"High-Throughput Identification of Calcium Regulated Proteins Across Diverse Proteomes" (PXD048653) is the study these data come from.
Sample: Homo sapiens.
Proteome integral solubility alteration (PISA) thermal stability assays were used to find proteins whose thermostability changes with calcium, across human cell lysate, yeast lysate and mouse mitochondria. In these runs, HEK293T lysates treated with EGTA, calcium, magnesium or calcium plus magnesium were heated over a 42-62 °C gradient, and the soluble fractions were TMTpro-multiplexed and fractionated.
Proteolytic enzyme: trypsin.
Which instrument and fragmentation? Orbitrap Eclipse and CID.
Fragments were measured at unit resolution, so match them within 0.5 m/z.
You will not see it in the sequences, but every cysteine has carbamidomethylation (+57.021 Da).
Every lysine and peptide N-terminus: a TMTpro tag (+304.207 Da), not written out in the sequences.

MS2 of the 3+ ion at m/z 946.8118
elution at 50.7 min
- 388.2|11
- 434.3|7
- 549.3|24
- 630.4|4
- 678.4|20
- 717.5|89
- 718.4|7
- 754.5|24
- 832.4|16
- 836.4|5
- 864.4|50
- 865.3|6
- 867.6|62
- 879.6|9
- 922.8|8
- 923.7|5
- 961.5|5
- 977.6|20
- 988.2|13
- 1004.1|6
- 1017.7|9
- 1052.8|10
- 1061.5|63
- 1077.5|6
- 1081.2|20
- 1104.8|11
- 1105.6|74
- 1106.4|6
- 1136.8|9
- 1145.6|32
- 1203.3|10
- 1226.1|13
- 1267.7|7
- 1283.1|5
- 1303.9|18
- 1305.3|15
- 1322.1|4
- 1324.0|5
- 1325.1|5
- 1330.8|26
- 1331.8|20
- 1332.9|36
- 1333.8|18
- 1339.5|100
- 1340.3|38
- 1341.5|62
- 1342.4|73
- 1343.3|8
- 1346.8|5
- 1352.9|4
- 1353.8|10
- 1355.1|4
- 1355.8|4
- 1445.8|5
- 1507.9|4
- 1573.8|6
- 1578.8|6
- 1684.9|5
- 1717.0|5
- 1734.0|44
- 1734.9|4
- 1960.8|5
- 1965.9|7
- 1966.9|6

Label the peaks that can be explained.
717.5  y6
1105.6  b7
1061.5  b13 2+
867.6  y12 2+
864.4  b5
1734.0  y12
1332.9  b18 2+
1145.6  y17 2+
549.3  b2
754.5  y10 2+
977.6  b6
678.4  b3
1081.2  y16 2+
832.4  y7
988.2  y14 2+
1226.1  b16 2+
1104.8  b14 2+
388.2  y3
1052.8  y15 2+ or b13-H2O 2+
1203.3  y18 2+
1136.8  y17-H2O 2+
434.3  b1
718.4  y6 13C
1004.1  b12 2+
1106.4  b7 13C
865.3  b5 13C
1077.5  a7
836.4  a5
1445.8  b10
1283.1  b17 2+
961.5  y8
1717.0  y12-NH3
1734.9  y12 13C
630.4  y5
1507.9  y10

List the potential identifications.
EDEGEIQPENKEDSIENVR, very high

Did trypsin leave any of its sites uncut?
The enzyme failed to cut after K11, giving a count of 1.